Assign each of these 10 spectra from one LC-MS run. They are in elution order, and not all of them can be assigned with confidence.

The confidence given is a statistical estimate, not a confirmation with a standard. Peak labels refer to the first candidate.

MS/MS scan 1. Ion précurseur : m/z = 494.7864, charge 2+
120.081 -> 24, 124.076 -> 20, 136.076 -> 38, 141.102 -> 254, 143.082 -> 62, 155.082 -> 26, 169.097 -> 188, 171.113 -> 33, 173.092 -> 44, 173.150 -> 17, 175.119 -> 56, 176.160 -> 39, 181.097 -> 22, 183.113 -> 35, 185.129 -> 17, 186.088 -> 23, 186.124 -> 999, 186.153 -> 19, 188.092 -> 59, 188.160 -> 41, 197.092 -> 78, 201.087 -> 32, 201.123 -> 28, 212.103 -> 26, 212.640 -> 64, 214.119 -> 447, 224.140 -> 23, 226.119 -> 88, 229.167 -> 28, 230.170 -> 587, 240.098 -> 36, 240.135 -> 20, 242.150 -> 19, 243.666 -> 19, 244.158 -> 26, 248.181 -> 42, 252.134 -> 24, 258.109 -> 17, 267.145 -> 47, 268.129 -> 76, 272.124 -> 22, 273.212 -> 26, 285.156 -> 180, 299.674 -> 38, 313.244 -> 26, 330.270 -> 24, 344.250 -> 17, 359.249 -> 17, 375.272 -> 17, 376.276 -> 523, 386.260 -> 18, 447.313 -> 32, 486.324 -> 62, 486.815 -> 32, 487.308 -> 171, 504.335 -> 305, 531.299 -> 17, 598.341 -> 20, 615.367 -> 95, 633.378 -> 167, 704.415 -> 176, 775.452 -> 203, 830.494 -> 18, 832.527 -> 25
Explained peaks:
y1	376.276
y2	504.335
y3	633.378
y4	704.415
y5	775.452
b2	214.119
b3	285.156
y1-NH3	359.249
y2-H2O	486.324
y2-NH3	487.308
y3-H2O	615.367
b2-NH3	197.092
b3-H2O	267.145
b3-NH3	268.129
a2	186.124
internal AA	143.082
internal VA	171.113
internal AE-CO	173.092
internal AE	201.087
internal EQ-H2O	240.098
internal VAA	242.150
internal EQ	258.109
internal AAE	272.124
whole tag	230.170
Peptide matches:
- NVAAEQK[+229.1629] (confident)
Calculated monoisotopic mass: 987.5552 Da | Precursor error: +3.1 ppm | Backbone bonds with an ion: 5 of 6 | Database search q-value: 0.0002 | Organism: Mus musculus

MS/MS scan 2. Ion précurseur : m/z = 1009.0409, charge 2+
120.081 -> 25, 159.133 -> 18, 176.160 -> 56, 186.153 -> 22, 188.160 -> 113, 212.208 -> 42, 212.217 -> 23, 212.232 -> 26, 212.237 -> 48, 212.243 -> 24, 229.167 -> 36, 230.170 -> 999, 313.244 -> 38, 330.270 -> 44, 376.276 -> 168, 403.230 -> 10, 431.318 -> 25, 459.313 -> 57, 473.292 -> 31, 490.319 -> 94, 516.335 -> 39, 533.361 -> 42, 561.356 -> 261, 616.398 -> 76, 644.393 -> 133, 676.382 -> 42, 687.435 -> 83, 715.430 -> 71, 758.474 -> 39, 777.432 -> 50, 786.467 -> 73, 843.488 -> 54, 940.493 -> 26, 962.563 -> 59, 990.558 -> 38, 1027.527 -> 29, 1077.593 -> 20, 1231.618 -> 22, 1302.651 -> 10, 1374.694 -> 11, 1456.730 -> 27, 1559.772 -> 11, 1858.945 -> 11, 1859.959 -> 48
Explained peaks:
y1	376.276
y2	490.319
y3	561.356
y4	676.382
y5	777.432
y6	940.493
y7	1027.527
y9	1231.618
y10	1302.651
b2	459.313
b3	516.335
b4	644.393
b5	715.430
b6	786.467
b7	843.488
b8	990.558
b9	1077.593
b12	1456.730
y2-NH3	473.292
a1	330.270
a2	431.318
a4	616.398
a5	687.435
a6	758.474
a8	962.563
imm F	120.081
whole tag	230.170
Peptide matches:
- K[+229.1629]TGQAAGFSYTDANK[+229.1629] (probable)
- [+229.1629]-KTGQAAGFSYTDANK[+229.1629] (unlikely)
Calculated monoisotopic mass: 2016.0682 Da | Precursor error: -0.5 ppm | Backbone bonds with an ion: 13 of 14 | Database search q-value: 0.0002 | Organism: Mus musculus

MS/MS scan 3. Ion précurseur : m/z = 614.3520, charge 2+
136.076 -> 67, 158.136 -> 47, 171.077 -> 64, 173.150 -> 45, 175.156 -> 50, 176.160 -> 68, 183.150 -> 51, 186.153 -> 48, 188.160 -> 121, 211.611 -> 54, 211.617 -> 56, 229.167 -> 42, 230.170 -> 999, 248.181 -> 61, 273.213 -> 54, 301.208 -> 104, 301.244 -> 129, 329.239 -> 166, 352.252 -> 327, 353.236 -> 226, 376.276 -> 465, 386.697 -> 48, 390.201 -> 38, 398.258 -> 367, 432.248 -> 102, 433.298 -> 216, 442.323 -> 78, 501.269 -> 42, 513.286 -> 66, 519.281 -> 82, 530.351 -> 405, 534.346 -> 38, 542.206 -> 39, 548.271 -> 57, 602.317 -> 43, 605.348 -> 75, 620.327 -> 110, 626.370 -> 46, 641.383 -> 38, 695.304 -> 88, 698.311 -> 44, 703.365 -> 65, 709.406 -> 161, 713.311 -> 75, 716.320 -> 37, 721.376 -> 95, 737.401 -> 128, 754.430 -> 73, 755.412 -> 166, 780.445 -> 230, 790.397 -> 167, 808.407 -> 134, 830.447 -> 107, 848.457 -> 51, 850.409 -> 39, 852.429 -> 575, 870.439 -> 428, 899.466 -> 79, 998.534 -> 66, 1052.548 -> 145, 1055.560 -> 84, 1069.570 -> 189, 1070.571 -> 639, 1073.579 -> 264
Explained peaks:
y1	376.276
y6	899.466
b1	329.239
b2	442.323
b5	737.401
b6	852.429
a1	301.244
a5	709.406
precursor-H2O++	605.348
whole tag	230.170
Peptide matches:
- [+229.1629]-VLSGEDK[+229.1629] + a sodium ion in place of a proton (+21.982 Da) (site open) (probable)

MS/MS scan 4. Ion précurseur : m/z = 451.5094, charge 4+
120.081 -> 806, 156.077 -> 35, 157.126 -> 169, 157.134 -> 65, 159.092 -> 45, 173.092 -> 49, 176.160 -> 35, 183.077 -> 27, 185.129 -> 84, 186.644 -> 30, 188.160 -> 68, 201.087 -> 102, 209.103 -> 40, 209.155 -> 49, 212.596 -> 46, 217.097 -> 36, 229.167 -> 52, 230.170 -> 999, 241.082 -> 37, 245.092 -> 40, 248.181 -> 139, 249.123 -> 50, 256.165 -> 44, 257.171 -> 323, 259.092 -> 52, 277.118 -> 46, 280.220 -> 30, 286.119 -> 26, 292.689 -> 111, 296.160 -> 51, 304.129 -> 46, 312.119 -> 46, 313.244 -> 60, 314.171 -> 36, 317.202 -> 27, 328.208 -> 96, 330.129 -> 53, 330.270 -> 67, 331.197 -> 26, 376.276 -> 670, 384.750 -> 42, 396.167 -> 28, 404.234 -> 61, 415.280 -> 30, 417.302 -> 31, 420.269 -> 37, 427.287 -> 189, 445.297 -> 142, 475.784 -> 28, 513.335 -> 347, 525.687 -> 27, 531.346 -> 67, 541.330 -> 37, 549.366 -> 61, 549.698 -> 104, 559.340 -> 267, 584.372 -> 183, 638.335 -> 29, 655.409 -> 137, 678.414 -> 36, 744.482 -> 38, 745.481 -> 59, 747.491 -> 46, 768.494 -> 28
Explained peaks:
y1	376.276
y2	513.335
y2++	257.171
y3	584.372
y3++	292.689
y4	655.409
y4++	328.208
y5	768.494
y5++	384.750
y6++	420.269
b2	445.297
b3	559.340
y7-H2O++	475.784
b2-H2O	427.287
b3-H2O	541.330
a1	330.270
a2	417.302
a3	531.346
internal AL-CO	157.134
internal EA-CO	173.092
internal EA-H2O	183.077
internal AL	185.129
internal EA	201.087
internal AH	209.103
internal EE-H2O	241.082
internal FE-CO	249.123
internal ALA	256.165
internal EE	259.092
internal FE	277.118
internal EAL-H2O	296.160
internal EEA-H2O	312.119
internal EAL	314.171
internal EEA	330.129
imm F	120.081
whole tag	230.170
Peptide matches:
- K[+229.1629]SNFEEALAAHK[+229.1629] (probable)
Calculated monoisotopic mass: 1802.0092 Da | Precursor error: -0.4 ppm | Backbone bonds with an ion: 8 of 11 | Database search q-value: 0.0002 | Organism: Mus musculus

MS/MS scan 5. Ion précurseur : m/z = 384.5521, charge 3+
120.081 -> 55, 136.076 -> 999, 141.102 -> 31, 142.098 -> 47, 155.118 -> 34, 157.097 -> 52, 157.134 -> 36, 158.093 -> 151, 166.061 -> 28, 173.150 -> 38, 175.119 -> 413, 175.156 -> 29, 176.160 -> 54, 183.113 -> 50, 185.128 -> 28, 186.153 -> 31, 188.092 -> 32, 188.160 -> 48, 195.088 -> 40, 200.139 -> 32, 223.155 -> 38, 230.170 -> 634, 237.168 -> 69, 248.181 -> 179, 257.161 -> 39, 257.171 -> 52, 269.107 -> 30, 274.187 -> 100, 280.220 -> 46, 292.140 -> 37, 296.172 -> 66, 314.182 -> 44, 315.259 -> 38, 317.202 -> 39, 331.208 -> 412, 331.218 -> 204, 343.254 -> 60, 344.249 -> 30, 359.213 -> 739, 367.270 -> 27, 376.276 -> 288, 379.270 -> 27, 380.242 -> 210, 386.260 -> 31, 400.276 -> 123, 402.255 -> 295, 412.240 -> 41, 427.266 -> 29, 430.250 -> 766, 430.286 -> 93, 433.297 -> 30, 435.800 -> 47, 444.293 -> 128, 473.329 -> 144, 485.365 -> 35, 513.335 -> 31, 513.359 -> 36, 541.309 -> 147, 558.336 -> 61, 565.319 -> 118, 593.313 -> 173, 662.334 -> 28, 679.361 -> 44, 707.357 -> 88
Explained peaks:
y1	175.119
y2	274.187
y3	331.208
y4	444.293
y5	558.336
b1	359.213
b2	430.250
b3	593.313
b4	707.357
y1-NH3	158.093
y2-NH3	257.161
y3-NH3	314.182
y4-NH3	427.266
y5-NH3	541.309
b2-H2O	412.240
a1	331.218
a2	402.255
a3	565.319
a4	679.361
internal GV	157.097
imm Y	136.076
whole tag	230.170
Peptide matches:
- [+229.1629]-EAYNLGVR as its M+1 isotope (confident)
Calculated monoisotopic mass: 1149.6345 Da | Backbone bonds with an ion: 7 of 7 | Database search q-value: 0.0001 | Organism: Mus musculus

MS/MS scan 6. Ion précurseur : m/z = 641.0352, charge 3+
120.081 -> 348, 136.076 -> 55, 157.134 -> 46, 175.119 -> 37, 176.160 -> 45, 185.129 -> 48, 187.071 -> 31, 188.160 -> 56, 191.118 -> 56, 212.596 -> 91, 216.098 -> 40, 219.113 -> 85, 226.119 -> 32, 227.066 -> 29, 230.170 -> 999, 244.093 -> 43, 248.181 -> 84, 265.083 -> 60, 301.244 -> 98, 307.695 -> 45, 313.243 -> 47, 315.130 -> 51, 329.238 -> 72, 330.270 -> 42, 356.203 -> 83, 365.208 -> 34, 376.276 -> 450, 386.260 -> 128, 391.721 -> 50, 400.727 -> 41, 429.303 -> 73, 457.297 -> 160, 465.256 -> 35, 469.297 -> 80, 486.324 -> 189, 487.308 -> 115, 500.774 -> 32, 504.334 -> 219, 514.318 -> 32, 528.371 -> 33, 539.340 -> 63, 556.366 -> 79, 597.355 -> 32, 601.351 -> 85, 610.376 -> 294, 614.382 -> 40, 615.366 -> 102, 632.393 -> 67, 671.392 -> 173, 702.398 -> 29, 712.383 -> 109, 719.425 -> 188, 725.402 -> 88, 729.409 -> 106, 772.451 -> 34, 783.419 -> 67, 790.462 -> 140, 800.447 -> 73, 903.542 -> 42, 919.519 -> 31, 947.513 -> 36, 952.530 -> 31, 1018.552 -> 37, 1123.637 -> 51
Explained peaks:
y1	376.276
y2	504.334
y3	632.393
y4	719.425
y5	790.462
y6	903.542
b2	486.324
b3	614.382
b3++	307.695
b4	729.409
b4++	365.208
b5	800.447
b5++	400.727
b6	947.513
b7	1018.552
y2-NH3	487.308
y3-NH3	615.366
y4-NH3	702.398
y5-H2O	772.451
b2-NH3	469.297
b3-NH3	597.355
b4-NH3	712.383
b4-H2O++	356.203
b5-NH3	783.419
b5-H2O++	391.721
b6-H2O++	465.256
b7-H2O++	500.774
a6	919.519
internal AL-CO	157.134
internal AL	185.129
internal DA	187.071
internal AF-CO	191.118
internal SQ	216.098
internal AF	219.113
internal QD	244.093
internal QDA	315.130
internal K[+229.1629]QD	601.351
imm F	120.081
whole tag	230.170
Peptide matches:
- QK[+229.1629]QDAFALASQQK[+229.1629] (confident)
Calculated monoisotopic mass: 1920.0835 Da | Precursor error: +0.2 ppm | Backbone bonds with an ion: 11 of 12 | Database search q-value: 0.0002 | Organism: Mus musculus

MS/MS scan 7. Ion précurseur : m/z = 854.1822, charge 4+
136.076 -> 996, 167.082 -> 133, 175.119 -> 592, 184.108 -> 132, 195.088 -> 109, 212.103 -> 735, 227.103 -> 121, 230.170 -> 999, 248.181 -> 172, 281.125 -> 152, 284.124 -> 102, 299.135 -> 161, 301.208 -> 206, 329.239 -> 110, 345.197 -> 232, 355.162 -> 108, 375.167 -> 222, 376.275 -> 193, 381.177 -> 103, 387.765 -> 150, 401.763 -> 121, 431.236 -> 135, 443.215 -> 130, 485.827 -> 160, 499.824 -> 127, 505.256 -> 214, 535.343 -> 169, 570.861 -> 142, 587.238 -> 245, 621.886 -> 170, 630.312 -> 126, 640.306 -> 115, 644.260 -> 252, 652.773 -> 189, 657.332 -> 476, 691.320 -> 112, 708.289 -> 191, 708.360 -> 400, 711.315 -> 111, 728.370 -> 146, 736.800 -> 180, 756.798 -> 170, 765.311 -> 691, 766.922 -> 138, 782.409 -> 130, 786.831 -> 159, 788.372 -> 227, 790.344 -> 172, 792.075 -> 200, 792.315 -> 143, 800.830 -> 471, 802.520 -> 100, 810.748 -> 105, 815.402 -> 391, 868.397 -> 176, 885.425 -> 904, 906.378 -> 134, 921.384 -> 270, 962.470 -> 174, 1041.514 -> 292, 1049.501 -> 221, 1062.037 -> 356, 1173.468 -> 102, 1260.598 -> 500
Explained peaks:
y1	175.119
y4	505.256
y6	691.320
y7	788.372
y8	885.425
y8++	443.215
y10	1041.514
b1	301.208
b4	802.520
b4++	401.763
b6++	499.824
b7++	535.343
b8++	570.861
b11++	766.922
b17++	1062.037
b20+++	810.748
y8-NH3	868.397
internal PGE	284.124
internal PPGE	381.177
whole tag	230.170
Peptide matches:
- [+229.1629]-ASGK[+229.1629]PVAATMC[+57.0215]IGPEGDLHGVPPGEC[+57.0215]AVR plus a sodium ion in place of a proton (+21.982 Da), site not determined (probable)
Organism: Mus musculus

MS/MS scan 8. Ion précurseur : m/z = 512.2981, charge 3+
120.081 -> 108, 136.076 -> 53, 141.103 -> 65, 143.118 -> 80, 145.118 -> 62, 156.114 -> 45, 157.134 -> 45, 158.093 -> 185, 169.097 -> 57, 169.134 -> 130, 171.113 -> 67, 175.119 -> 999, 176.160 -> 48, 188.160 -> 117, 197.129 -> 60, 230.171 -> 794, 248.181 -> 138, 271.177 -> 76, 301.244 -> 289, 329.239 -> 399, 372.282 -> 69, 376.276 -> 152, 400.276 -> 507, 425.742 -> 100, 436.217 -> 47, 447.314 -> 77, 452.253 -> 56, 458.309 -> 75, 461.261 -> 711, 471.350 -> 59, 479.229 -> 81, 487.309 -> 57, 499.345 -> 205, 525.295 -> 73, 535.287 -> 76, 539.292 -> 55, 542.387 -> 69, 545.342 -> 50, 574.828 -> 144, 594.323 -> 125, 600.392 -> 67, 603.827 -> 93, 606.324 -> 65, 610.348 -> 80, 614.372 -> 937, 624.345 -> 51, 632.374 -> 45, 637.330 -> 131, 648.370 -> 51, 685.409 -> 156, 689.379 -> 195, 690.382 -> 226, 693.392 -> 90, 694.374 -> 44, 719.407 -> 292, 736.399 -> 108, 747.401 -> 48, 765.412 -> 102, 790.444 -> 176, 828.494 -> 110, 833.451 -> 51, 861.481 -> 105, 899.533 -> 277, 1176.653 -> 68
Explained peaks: none made
Peptide matches: no reliable match

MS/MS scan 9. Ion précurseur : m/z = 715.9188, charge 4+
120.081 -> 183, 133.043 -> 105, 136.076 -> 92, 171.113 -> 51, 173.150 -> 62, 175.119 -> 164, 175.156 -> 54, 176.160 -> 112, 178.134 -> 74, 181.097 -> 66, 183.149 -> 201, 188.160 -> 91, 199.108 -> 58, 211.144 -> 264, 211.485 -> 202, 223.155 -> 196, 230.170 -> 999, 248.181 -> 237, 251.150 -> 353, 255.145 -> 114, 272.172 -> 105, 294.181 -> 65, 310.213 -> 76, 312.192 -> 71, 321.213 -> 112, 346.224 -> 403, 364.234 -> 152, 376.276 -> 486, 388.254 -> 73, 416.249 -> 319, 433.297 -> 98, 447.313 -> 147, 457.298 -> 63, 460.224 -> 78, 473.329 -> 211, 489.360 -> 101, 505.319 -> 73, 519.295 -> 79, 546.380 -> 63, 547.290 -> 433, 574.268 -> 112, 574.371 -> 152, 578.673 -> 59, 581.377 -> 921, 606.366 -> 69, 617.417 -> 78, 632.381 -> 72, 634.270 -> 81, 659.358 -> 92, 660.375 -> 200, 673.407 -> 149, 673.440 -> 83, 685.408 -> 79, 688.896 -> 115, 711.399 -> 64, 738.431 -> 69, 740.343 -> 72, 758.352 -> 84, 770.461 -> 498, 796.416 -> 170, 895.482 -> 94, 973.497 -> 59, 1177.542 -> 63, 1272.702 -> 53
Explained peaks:
y1	175.119
y2	272.172
y5	581.377
y10++	688.896
y11++	738.431
b2	251.150
b3	364.234
b5	574.371
b6	673.440
b11	1272.702
y2-NH3	255.145
b3-H2O	346.224
a2	223.155
a5	546.380
internal PTL-H2O	294.181
internal PLV	310.213
internal PTL	312.192
internal GEK[+229.1629]D	659.358
imm C(cam)	133.043
whole tag	230.170
Peptide matches:
- HLLPLVQC[+57.0215]PTLIVHGEK[+229.1629]DPLVPR (probable)
Calculated monoisotopic mass: 2859.6360 Da | Precursor error: +3.5 ppm | Backbone bonds with an ion: 10 of 22 | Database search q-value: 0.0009 | Organism: Mus musculus

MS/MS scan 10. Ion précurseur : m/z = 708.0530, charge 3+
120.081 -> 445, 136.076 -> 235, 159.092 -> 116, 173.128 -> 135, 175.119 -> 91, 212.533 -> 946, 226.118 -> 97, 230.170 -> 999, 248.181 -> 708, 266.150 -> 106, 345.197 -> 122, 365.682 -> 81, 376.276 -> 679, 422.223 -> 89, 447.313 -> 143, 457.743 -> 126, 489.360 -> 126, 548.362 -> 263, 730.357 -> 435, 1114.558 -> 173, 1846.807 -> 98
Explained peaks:
y1	376.276
y2	447.313
y3	548.362
b1	345.197
b4	730.357
b8	1114.558
imm F	120.081
whole tag	230.170
Peptide matches:
- [+229.1629]-N[+0.9840]QEQLAAELAEFTAK[+229.1629] (probable)
Calculated monoisotopic mass: 2121.1359 Da | Precursor error: +0.6 ppm | Backbone bonds with an ion: 6 of 14 | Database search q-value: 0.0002 | Organism: Mus musculus

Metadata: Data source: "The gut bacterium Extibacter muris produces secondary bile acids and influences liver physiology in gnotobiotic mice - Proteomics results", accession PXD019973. The sample comes from Mus musculus. Mice were colonized from birth with the minimal microbiota Oligo-MM with or without Extibacter muris and fed a low-fat or high-fat diet for eight weeks. Liver proteomes were measured by TMT-labelled untargeted proteomics to assess the effect of E. muris colonization. Sample details: material: liver. Enzyme used for proteolysis: trypsin. Tandem mass spectra were obtained on Q Exactive HF.